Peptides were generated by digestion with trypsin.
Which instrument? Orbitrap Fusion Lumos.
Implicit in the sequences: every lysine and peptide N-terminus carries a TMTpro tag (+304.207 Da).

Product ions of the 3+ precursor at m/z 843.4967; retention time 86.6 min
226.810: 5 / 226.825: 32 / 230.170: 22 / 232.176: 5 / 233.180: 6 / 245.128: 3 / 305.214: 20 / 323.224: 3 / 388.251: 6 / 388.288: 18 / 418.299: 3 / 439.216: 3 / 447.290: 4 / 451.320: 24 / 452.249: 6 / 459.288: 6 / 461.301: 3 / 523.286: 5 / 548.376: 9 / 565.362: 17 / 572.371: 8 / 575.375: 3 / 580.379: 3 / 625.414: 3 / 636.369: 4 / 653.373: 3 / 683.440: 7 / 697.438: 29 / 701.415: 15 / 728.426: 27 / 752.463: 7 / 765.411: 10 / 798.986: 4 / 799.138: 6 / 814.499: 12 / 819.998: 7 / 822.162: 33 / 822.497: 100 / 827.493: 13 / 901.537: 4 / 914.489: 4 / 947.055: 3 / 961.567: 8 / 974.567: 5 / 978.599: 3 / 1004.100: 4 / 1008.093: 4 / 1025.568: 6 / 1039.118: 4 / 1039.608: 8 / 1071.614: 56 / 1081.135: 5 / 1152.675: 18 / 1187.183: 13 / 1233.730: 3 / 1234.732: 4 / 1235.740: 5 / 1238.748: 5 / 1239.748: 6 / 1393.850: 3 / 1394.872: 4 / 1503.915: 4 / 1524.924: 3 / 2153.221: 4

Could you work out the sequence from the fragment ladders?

For the precursor at m/z 843.4967 in charge state 3+, the neutral mass is 2527.468 Da.

y ladder as read from the C-terminus, with water plus a proton (19.018) as the base:
y1 451.320: +432.302 = K(+304.21)
y2 565.362: +114.042 = N
y3 728.426: +163.064 = Y
y4 827.493: +99.067 = V
y5 974.567: +147.074 = F
y6 1071.614: +97.047 = P
y7 1503.915: +432.301 = K(+304.21)
Final y -> MH+: 1024.56 = an unassigned stretch

b ions, from the N-terminus, starting at a proton (1.007):
b1 452.249: +451.242 = M(+15.99) with the terminal +304.21
b2 523.286: +71.037 = A
b3 636.369: +113.083 = L/I
b4 765.411: +129.042 = E
b6 1025.568: +260.157 = a gap that could be F + L/I

What the steps support is M[Oxidation]ALE<gap 260.157>KPFVYNK; they leave the rest open. Any L could be I.

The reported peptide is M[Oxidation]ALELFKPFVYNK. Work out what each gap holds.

260.157 = LF (calculated 260.152)
Total: 2527.469 Da calculated, 2527.468 Da from the precursor.

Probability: 99%
Fragment assignments: 305.21 intact tag, 451.32 y1, 452.25 b1, 459.29 b2-64, 523.29 b2, 565.36 y2, 572.37 b3-64, 636.37 b3, 701.42 b4-64, 728.43 y3, 752.46 y7^2+, 765.41 b4, 814.50 b5-64, 822.16 prec-64^3+, 822.50 int ELFK, 827.49 y4, 947.06 y10^2+, 961.57 b6-64, 974.57 y5, 1025.57 b6, 1039.12 y12^2+, 1071.61 y6, 1503.92 y7